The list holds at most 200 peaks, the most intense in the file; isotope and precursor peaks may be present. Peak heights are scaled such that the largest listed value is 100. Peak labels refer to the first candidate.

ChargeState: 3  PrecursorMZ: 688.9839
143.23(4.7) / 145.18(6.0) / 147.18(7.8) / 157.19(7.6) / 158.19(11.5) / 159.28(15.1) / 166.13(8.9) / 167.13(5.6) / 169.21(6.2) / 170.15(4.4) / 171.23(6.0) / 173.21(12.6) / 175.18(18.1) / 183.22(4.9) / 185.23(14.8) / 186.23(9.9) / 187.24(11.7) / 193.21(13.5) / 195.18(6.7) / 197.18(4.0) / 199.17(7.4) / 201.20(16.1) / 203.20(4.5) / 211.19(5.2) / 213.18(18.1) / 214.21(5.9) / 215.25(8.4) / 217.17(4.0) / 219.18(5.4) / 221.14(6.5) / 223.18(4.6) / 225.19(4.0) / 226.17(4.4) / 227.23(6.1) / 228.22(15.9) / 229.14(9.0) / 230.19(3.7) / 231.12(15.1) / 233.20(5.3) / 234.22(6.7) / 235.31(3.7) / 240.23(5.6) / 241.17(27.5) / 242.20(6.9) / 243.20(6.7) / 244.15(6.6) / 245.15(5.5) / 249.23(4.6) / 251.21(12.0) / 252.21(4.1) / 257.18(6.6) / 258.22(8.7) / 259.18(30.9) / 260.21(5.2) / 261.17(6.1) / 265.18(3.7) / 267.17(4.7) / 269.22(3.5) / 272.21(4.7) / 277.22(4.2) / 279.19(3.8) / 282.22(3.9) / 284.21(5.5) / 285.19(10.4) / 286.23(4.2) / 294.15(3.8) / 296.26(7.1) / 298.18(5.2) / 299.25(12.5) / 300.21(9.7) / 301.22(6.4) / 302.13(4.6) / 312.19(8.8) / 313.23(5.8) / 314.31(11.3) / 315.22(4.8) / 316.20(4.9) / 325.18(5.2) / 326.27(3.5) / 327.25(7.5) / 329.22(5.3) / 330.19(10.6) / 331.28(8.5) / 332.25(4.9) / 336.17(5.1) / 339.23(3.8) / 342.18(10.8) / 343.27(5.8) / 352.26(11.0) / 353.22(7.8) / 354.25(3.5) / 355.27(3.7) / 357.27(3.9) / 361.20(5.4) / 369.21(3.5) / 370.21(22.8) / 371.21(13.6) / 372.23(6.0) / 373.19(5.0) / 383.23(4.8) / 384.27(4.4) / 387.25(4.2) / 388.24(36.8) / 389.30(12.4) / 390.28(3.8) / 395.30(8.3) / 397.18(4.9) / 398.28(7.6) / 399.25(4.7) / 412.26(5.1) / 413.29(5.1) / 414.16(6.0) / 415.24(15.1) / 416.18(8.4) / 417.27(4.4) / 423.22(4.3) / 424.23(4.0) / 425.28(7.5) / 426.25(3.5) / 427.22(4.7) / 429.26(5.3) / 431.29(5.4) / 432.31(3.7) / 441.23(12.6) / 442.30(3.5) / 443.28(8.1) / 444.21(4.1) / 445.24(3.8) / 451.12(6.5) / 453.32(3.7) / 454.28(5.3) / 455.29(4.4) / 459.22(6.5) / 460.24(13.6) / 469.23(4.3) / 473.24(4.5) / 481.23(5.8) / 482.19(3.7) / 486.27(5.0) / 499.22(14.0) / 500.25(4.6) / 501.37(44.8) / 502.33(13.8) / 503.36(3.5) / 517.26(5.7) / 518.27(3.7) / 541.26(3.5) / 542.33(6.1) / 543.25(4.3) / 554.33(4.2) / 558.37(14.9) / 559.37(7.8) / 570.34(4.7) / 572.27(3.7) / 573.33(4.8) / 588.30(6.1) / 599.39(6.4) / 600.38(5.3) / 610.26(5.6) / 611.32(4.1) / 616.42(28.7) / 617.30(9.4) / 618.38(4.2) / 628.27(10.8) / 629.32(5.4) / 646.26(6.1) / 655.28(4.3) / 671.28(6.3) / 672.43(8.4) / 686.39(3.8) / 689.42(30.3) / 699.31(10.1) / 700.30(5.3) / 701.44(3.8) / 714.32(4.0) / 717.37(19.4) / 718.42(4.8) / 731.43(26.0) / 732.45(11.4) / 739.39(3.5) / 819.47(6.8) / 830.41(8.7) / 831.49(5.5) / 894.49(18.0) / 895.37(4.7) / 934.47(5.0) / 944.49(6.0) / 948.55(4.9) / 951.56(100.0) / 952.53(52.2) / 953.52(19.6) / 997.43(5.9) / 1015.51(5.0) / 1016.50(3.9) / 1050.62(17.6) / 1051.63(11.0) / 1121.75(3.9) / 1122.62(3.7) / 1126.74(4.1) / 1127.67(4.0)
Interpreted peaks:
- 175.18: y1+ +R
- 331.28: y3+ +GV
- 501.37: y5+ +IG
- 251.21: y5++
- 616.42: y6+ +D
- 731.43: y7+ +D
- 894.49: y8+ +Y
- 951.56: y9+ +G
- 1050.62: y10+ +V
- 259.18: b2+ +EE
- 517.26: b4+ +EE
- 646.26: b5+ +E
- 717.37: b6+ +A
- 830.41: b7+ +L
- 944.49: b8+ +N
- 1015.51: b9+ +A
- 158.19: y1-NH3+
- 241.17: b2-H2O+
- 628.27: b5-H2O+
- 699.31: b6-H2O+
- 231.12: a2+
- 370.21: b3-H2O+ or y4-H2O+
- 388.24: b3+ or y4+
- 499.22: b4-H2O+ or b9-H2O++
- 502.33: y5+ isotope
- 617.30: y6+ isotope
- 629.32: b5-H2O+ isotope
- 700.30: b6-H2O+ isotope
- 718.42: b6+ isotope
- 732.45: y7+ isotope
- 831.49: b7+ isotope
- 895.37: y8+ isotope
- 952.53: y9+ isotope
- 1016.50: b9+ isotope
- 1051.63: y10+ isotope
Candidate: EEEEEALNAVGYDDIGGVR
Certainty: 0.99
Modified residues: none | Molecular formula: C86H133N23O36 | Bonds covered: 14 of 18 | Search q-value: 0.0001 | Protein match: vesicle-fusing ATPase (409377, A0A7M7GVC8) | Position in protein: 189-207 | Precursor neutral mass: 2063.930 Da | Stretches of unproven order: I15-G16, G17-V18

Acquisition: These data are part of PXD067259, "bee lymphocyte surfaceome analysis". Sample from Apis mellifera. The study maps the cell surface proteome (surfaceome) of honey bee hemocytes to catalogue proteins that mediate immune cell interactions. Hemocytes were shaved with trypsin to release surface peptides, which were analysed by shotgun proteomics alongside transcriptomics. Recorded for this sample: material: hemocytes; extract: cell-surface tryptic shaving peptides. Digestion: trypsin. Which instrument and fragmentation? Orbitrap Exploris 240 and HCD. Fragment masses are of low resolution, good to about 0.5 m/z.